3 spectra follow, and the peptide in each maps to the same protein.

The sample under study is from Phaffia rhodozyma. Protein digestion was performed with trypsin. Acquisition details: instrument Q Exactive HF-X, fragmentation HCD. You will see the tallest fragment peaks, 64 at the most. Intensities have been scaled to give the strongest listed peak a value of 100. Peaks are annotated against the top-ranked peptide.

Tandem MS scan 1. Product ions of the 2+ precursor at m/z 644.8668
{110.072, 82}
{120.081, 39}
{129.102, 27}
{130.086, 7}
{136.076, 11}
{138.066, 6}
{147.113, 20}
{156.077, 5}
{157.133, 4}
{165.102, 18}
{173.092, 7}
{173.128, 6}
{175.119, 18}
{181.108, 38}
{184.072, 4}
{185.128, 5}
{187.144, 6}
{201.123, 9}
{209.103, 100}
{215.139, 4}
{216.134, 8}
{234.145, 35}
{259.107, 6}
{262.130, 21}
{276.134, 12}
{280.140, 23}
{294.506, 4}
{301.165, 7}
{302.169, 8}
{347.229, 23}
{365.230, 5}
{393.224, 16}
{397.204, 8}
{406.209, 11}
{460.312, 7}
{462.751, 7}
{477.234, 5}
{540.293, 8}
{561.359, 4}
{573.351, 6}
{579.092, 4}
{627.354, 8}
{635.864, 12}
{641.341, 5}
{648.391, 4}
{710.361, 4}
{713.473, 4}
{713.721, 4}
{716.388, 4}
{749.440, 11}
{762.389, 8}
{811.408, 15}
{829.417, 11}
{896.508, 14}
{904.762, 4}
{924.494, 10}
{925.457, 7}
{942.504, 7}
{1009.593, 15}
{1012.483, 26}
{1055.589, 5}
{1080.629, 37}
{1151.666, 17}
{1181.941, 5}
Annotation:
| m/z | ion |
|---|---|
| 147.113 | y1 +K |
| 234.145 | y2 +S |
| 347.229 | y3 +L |
| 460.312 | y4 +I |
| 561.359 | y5 +T |
| 648.391 | y6 +S |
| 749.440 | y7 +T |
| 896.508 | y8 +F |
| 1009.593 | y9 +L |
| 1080.629 | y10 +A |
| 1151.666 | y11 +A |
| 209.103 | b2 +HA |
| 280.140 | b3 +A |
| 393.224 | b4 +L |
| 540.293 | b5 +F |
| 641.341 | b6 +T |
| 829.417 | b8 +ST |
| 942.504 | b9 +I |
| 1055.589 | b10 +L |
| 129.102 | y1-H2O |
| 130.086 | y1-NH3 |
| 216.134 | y2-H2O |
| 262.130 | b3-H2O |
| 710.361 | b7-H2O |
| 811.408 | b8-H2O |
| 406.209 | b8-H2O 2+ |
| 924.494 | b9-H2O |
| 462.751 | b9-H2O 2+ |
| 181.108 | a2 |
| 365.230 | a4 |
| 635.864 | precursor-H2O 2+ |
| 157.133 | internal AL-CO |
| 173.128 | internal LS-CO |
| 185.128 | internal AL |
| 187.144 | internal TI-CO |
| 201.123 | internal LS |
| 215.139 | internal TI |
| 302.169 | internal STI |
| 110.072 | Imm-H |
| 120.081 | Imm-F |
ID: HAALFTSTILSK, 0.99

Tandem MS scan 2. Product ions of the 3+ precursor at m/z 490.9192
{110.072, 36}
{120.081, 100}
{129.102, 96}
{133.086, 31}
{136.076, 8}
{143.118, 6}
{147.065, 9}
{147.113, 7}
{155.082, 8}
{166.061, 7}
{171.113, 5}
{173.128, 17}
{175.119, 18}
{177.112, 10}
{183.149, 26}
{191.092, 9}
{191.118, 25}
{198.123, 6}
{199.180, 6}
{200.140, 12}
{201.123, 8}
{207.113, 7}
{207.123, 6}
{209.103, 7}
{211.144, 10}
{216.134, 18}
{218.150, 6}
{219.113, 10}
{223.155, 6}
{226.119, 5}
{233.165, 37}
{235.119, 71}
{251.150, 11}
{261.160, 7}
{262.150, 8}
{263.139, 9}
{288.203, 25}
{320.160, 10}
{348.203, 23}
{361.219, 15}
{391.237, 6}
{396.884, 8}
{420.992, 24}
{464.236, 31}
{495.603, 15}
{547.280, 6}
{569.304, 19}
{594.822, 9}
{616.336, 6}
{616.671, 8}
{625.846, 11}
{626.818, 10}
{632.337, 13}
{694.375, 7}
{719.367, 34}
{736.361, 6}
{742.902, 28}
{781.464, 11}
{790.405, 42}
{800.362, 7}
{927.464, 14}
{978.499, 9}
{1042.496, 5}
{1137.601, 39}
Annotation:
| m/z | ion |
|---|---|
| 175.119 | y1 +R |
| 262.150 | y2 +S |
| 361.219 | y3 +V |
| 800.362 | y6 +EYM(ox) |
| 1042.496 | y7 +K(gg) |
| 626.818 | y9 2+ +PI |
| 219.113 | b2 +FA |
| 736.361 | y6-CH4SO |
| 978.499 | y7-CH4SO |
| 594.822 | y9-CH4SO 2+ |
| 191.118 | a2 |
| 120.081 | Imm-F |
| 136.076 | Imm-Y |
ID: FAPIK(gg)EYM(ox)VSR, 0.99
Probably mixed in: LFSKPHLPIHASSQEIR, 4+, precursor 490.77. Ions: b2 261.160, y2 288.203, y5 632.337, y6 719.367, y7 790.405, y8 927.464, y10 1137.601

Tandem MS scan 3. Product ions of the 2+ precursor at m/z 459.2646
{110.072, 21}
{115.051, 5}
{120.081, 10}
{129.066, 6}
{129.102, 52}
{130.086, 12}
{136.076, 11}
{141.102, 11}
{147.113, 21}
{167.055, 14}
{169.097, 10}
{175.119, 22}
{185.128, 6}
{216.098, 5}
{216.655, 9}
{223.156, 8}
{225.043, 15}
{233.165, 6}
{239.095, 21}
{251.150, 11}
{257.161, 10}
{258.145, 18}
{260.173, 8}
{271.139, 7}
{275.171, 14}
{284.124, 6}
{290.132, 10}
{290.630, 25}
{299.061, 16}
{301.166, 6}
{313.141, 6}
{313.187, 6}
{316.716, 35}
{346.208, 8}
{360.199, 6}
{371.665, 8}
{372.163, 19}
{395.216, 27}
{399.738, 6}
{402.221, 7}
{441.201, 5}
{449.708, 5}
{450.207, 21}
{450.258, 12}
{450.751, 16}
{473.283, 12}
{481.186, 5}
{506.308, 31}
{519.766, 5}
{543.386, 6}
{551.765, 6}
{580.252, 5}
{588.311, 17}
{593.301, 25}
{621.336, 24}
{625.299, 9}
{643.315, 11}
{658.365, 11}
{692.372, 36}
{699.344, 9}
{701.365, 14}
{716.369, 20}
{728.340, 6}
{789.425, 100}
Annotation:
| m/z | ion |
|---|---|
| 175.119 | y1 +R |
| 506.308 | y4 +AFL |
| 621.336 | y5 +D |
| 692.372 | y6 +A |
| 789.425 | y7 +P |
| 395.216 | y7 2+ |
| 450.258 | precursor-H2O 2+ |
| 450.751 | precursor-NH3 2+ |
| 284.124 | internal PAD |
| 120.081 | Imm-F |
ID: KPADAFLR, 0.99

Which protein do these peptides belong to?
Thiamine thiazole synthase (A0A0F7SY35).

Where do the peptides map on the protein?
FAPIKEYMVSR (68-78), KPADAFLR (148-155), HAALFTSTILSK (172-183).

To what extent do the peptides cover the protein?
Coverage = 31/359 residues = 9%.